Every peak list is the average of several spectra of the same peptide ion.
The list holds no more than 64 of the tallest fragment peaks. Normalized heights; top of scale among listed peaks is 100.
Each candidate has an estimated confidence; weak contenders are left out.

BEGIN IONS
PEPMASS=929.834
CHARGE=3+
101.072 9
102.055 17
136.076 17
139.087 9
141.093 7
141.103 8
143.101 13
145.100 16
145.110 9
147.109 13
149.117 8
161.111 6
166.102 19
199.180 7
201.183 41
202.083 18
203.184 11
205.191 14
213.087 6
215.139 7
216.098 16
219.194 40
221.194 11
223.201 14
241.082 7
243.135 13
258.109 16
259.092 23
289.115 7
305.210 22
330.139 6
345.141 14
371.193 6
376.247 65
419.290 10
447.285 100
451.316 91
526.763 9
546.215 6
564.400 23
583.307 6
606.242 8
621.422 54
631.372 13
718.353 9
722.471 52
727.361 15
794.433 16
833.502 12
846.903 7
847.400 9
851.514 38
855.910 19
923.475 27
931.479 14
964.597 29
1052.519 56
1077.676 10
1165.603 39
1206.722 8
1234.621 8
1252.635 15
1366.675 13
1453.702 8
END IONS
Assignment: [iTRAQ8plex]-AAPSYEELSNSQELLETGIK[iTRAQ8plex]
Chance of being right: 99%
PTMs: an iTRAQ 8-plex tag on the N-terminus and an iTRAQ 8-plex tag on K20; Molecular formula: C108[13C]14H199N29[15N]2O42; Backbone bonds with an ion: 18 of 19; Taxon: Escherichia coli
Peak identities: 101.07 [immonium Q], 102.06 [immonium E], 136.08 [immonium Y], 202.08 [SN internal], 215.14 [EL-CO internal], 216.10 [SQ internal], 241.08 [EE-H2O internal], 243.14 [EL internal], 258.11 [QE internal], 259.09 [EE internal], 289.12 [SNS internal], 305.21 [cleaved tag], 330.14 [NSQ internal], 345.14 [SQE internal], 371.19 [QEL internal], 376.25 [b1], 419.29 [a2], 447.29 [b2], 451.32 [y1], 564.40 [y2], 606.24 [PSYEE internal], 621.42 [y3], 631.37 [b4], 722.47 [y4], 794.43 [b5], 833.50 [y5-H2O], 851.51 [y5], 923.48 [b6], 964.60 [y6], 1052.52 [b7], 1077.68 [y7], 1165.60 [b8], 1206.72 [y8], 1234.62 [b9-H2O], 1252.64 [b9], 1366.68 [b10], 1453.70 [b11]

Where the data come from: Taxonomy: Escherichia coli. Fragmentation used: HCD.